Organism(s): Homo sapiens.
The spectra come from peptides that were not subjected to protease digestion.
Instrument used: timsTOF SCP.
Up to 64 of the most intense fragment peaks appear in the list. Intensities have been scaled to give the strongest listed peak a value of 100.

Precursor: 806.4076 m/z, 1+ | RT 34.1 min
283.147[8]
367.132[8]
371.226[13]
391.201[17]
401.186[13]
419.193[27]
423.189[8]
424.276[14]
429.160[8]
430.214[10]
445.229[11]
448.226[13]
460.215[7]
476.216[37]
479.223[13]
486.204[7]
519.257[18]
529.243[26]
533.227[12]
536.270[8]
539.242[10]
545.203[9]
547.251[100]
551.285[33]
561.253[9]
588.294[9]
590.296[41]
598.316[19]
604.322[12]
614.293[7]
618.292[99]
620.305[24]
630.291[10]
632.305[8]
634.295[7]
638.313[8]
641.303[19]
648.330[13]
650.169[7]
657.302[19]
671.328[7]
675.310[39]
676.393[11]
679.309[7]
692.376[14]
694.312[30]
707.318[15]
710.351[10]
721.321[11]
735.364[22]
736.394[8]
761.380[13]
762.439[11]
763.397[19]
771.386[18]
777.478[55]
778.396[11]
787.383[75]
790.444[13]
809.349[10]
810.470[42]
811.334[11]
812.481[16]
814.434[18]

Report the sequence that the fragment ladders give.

The precursor has m/z 806.4076 and charge 1+, which gives a neutral mass of 805.400 Da.

y ions, from the C-terminus, starting at water plus a proton (19.018):
y? 551.285: +532.267 = a gap, left open
y? 638.313: +87.028 = S
y? 735.364: +97.051 = P
What is left from the last y ion to MH+: 71.04 = A

Series: b; read from: N-terminus; start: a proton (1.007):
b? 419.193: +418.186 = a gap, left open
b? 476.216: +57.023 = G
b? 547.251: +71.035 = A
b? 618.292: +71.041 = A
b? 675.310: +57.018 = G
From the last b ion to the whole peptide (MH+, less water): 113.09 = L/I

Given the precursor mass, the b ion at 419.193 and the y ion at 551.285 break bonds that are 163.06 apart: Y

The peptide comes out as APSYGAAGL, calculated mass 805.397 Da. These steps cannot tell L from I.

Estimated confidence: 0.99
Annotated peaks: 391.201: a4, 401.186: b4-H2O, 419.193: b4, 448.226: a5, 476.216: b5, 519.257: a6, 529.243: b6-H2O, 547.251: b6, 551.285: y6, 590.296: a7, 618.292: b7, 620.305: y7-H2O, 638.313: y7, 657.302: b8-H2O, 675.310: b8, 735.364: y8